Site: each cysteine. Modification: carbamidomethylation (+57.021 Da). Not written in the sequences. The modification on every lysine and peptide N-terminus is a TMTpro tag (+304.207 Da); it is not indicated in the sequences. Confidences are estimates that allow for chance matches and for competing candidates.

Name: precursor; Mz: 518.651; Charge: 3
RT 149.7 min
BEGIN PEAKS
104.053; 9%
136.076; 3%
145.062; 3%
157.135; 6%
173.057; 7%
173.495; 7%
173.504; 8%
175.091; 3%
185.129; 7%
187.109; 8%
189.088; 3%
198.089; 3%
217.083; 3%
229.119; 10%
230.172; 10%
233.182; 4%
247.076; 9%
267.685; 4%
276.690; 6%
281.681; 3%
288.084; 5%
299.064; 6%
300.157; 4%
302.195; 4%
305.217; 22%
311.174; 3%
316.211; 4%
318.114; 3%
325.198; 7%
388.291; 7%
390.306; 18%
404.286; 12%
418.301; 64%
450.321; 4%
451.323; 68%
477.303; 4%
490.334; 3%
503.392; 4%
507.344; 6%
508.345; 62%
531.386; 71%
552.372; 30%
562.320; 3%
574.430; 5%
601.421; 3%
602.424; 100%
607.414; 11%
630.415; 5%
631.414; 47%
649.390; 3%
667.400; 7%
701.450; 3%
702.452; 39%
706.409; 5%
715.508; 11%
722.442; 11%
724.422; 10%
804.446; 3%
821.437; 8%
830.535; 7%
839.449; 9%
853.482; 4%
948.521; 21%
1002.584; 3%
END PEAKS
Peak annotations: 451.323 [y1 +K], 552.372 [y2 +T], 276.690 [y2^2], 667.400 [y3 +D], 724.422 [y4 +G], 839.449 [y5 +D], 418.301 [b1 +I], 531.386 [b2 +I], 602.424 [b3 +A], 715.508 [b4 +L], 830.535 [b5 +D], 1002.584 [b7 +GD], 267.685 [y2-18^2], 649.390 [y3-18], 325.198 [y3-18^2], 706.409 [y4-18], 821.437 [y5-18], 390.306 [a1], 503.392 [a2], 574.430 [a3], 145.062 [int DG-28], 157.135 [int IA-28], 173.057 [int DG], 185.129 [int IA], 189.088 [int DT-28], 217.083 [int DT], 229.119 [int LD], 288.084 [int DGD], 300.157 [int ALD], 305.217 [cleaved tag]
Best match: IIALDGDTK (prob. 0.99)
Modifications: only the fixed ones
Share of listed intensity explained: 61%
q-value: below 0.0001
Measured neutral mass: 1552.931 Da
Probably co-isolated: VNLAMDVGK (3+, m/z 518.98): 508.345 [y2], 607.414 [y3], 631.414 [b3], 702.452 [b4], 722.442 [y4], 853.482 [y5], 948.521 [b6]

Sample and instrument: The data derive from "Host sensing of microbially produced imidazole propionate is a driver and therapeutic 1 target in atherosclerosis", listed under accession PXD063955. This one is from Mus musculus. Proteolysis: trypsin. Peptides were fragmented with HCD and the spectra were recorded on Orbitrap Fusion.